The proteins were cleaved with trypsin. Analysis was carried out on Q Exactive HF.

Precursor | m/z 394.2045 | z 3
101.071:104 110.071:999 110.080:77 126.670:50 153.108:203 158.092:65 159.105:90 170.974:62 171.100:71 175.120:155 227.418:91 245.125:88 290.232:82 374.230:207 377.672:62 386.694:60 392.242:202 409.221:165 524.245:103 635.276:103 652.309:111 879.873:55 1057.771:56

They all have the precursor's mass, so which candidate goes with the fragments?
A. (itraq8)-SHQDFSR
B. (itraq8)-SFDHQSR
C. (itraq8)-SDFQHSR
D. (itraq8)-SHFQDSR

Best fit: A
Matching b and y ions: 6 for A, 2 for B, 2 for C and 3 for D.

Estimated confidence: 0.99
Assigned peaks: 101.071 -> immonium Q; 110.071 -> immonium H; 158.092 -> y1-NH3; 175.120 -> y1; 245.125 -> y2-NH3; 386.694 -> b4++; 392.242 -> b1; 409.221 -> y3; 524.245 -> y4; 635.276 -> y5-NH3; 652.309 -> y5